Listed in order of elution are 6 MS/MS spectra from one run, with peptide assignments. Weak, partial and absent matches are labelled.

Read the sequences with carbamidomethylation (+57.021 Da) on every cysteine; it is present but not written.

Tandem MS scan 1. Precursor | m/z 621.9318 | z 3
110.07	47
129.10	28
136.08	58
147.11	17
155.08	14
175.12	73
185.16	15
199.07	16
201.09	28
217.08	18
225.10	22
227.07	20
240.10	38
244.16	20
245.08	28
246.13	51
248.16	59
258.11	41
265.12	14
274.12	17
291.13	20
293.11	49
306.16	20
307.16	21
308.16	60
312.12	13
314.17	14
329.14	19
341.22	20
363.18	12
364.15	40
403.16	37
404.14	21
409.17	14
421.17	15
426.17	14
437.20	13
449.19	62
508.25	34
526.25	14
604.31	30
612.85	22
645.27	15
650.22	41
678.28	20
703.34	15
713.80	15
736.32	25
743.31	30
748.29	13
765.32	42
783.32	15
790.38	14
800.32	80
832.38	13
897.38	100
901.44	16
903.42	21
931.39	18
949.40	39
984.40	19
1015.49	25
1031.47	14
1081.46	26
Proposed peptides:
#1 EDLNSHSPSPGGCYDTK (99%)
Explained peaks: [(110.07, "imm(H)"), (129.10, "y1-H2O"), (136.08, "imm(Y)"), (147.11, "y1"), (155.08, "int. PG"), (217.08, "a2"), (225.10, "int. SH"), (227.07, "b2-H2O"), (245.08, "b2"), (248.16, "y2"), (363.18, "y3"), (426.17, "int. NSHS"), (449.19, "y8²⁺"), (508.25, "y4-H2O"), (526.25, "y4"), (678.28, "b6-H2O"), (743.31, "y6"), (765.32, "b7-H2O"), (783.32, "b7"), (800.32, "y7"), (897.38, "y8"), (949.40, "b9-H2O"), (984.40, "y9"), (1081.46, "y10")]

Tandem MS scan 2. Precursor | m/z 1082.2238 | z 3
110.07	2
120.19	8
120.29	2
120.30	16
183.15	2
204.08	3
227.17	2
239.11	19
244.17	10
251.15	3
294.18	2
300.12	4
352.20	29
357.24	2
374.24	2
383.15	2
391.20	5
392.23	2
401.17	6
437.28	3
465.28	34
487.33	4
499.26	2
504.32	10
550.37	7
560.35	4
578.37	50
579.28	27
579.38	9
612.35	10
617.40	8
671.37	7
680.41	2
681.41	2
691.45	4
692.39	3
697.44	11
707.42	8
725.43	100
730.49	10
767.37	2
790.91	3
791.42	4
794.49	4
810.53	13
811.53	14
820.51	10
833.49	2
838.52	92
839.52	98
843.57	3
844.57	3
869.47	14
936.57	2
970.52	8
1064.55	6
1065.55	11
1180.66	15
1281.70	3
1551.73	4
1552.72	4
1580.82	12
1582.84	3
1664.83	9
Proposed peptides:
#1 GDSNQQTTPLHTSALLPSDTPITPTPEQIGK (60%)
Explained peaks: [(110.07, "imm(H)"), (671.37, "y6"), (767.37, "b15-H2O²⁺"), (790.91, "y15²⁺"), (869.47, "y8"), (970.52, "y9"), (1180.66, "y11"), (1281.70, "y12"), (1551.73, "b15"), (1580.82, "y15"), (1664.83, "b16")]

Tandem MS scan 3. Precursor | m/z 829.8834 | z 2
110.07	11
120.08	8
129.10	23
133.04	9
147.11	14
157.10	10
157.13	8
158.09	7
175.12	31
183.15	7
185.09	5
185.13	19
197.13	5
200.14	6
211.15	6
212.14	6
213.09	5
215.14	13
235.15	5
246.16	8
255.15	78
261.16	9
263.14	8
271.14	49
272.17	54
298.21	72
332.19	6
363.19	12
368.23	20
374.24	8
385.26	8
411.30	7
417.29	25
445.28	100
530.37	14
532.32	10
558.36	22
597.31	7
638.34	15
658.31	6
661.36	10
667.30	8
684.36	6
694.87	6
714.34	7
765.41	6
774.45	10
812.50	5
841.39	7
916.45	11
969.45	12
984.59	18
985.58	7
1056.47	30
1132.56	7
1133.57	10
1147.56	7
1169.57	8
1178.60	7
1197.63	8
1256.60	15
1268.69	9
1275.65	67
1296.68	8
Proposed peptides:
#1 ELCSLSQEDFFQR (90%)
Explained peaks: [(120.08, "imm(F)"), (133.04, "imm(C(cam))"), (158.09, "y1-NH3"), (175.12, "y1"), (215.14, "a2"), (597.31, "y4"), (841.39, "y6"), (969.45, "y7"), (1056.47, "y8"), (1169.57, "y9"), (1256.60, "y10")]

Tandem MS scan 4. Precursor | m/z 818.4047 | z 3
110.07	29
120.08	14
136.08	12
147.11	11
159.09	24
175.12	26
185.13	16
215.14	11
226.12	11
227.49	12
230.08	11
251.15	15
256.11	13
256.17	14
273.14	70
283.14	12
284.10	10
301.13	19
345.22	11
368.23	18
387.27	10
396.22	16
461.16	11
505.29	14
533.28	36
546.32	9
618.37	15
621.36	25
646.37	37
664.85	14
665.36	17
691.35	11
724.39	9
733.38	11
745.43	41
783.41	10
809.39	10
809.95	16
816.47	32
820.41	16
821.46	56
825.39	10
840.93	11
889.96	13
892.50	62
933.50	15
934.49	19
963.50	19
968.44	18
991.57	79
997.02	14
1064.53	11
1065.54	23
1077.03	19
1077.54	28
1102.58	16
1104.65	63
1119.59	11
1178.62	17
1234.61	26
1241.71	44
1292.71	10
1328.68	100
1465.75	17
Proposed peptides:
#1 NWCTLVDVHPEGQTAGSVDVLR (90%)
Explained peaks: [(110.07, "imm(H)"), (159.09, "imm(W)"), (175.12, "y1"), (273.14, "a2"), (284.10, "b2-NH3"), (301.13, "b2"), (387.27, "y3"), (461.16, "b3"), (664.85, "y13²⁺"), (665.36, "y13²⁺ 13C"), (733.38, "y14²⁺"), (745.43, "y7"), (889.96, "y17²⁺"), (997.02, "y19²⁺"), (1077.03, "y20²⁺"), (1077.54, "y20²⁺ 13C"), (1102.58, "y11"), (1328.68, "y13"), (1465.75, "y14")]

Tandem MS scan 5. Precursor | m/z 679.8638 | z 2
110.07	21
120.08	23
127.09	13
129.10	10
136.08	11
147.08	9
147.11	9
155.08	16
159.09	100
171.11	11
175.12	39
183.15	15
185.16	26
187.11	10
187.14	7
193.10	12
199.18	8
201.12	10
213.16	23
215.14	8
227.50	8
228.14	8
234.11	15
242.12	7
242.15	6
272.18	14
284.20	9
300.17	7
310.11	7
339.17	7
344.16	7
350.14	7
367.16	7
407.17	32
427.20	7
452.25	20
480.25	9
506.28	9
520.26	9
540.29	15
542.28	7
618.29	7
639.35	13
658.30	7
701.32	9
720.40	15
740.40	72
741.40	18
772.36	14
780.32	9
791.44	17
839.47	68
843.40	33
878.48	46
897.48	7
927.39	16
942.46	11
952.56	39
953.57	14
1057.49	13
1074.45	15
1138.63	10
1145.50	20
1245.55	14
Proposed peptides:
#1 GYWLVTVLHDR (99%)
Explained peaks: [(110.07, "imm(H)"), (136.08, "imm(Y)"), (159.09, "imm(W)"), (175.12, "y1"), (185.16, "int. LV-CO"), (193.10, "a2"), (201.12, "int. VT"), (213.16, "int. LV"), (272.18, "int. WL-CO"), (300.17, "int. WL"), (407.17, "b3"), (427.20, "y3"), (520.26, "b4"), (540.29, "y4"), (639.35, "y5"), (740.40, "y6"), (839.47, "y7"), (952.56, "y8"), (1138.63, "y9")]

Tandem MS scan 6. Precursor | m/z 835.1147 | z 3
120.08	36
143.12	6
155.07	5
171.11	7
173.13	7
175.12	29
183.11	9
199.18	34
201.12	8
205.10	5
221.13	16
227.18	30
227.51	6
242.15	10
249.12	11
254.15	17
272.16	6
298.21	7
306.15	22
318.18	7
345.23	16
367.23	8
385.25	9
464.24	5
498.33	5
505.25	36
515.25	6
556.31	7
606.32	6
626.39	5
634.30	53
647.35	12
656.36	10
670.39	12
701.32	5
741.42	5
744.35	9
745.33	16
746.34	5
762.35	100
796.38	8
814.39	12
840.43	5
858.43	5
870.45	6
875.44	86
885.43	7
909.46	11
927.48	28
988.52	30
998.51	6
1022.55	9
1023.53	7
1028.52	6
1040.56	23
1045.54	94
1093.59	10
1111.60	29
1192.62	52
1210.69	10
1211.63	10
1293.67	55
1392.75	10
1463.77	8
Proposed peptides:
#1 LLASLQDEGLAVTFGLLQECGLR (99%)
Explained peaks: [(120.08, "imm(F)"), (143.12, "int. GL-CO"), (171.11, "int. GL"), (173.13, "int. SL-CO"), (175.12, "y1"), (183.11, "int. SL-H2O"), (199.18, "a2"), (201.12, "int. SL"), (205.10, "int. FG"), (221.13, "int. TF-CO"), (227.18, "b2"), (242.15, "int. LQ"), (249.12, "int. TF"), (254.15, "int. LAS-H2O"), (272.16, "int. LAS"), (298.21, "b3"), (306.15, "int. TFG"), (318.18, "int. FGL"), (345.23, "y3"), (367.23, "b4-H2O"), (385.25, "b4"), (498.33, "b5"), (505.25, "y4"), (626.39, "b6"), (634.30, "y5"), (741.42, "b7"), (744.35, "y6-H2O"), (745.33, "y6-NH3"), (762.35, "y6"), (858.43, "y7-NH3"), (870.45, "b8"), (875.44, "y7"), (909.46, "b9-H2O"), (927.48, "b9"), (988.52, "y8"), (1022.55, "b10-H2O"), (1023.53, "b10-NH3"), (1028.52, "y9-NH3"), (1040.56, "b10"), (1045.54, "y9"), (1093.59, "b11-H2O"), (1111.60, "b11"), (1192.62, "y10"), (1210.69, "b12"), (1293.67, "y11"), (1392.75, "y12"), (1463.77, "y13")]

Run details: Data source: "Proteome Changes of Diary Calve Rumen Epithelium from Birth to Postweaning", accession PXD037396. Sampled organism(s): Bos taurus. Experimental condition: strain: Holstein; material: rumen epithelium. Enzyme used for proteolysis: trypsin. The measurements used Q Exactive HF as the mass spectrometer and HCD for fragmentation.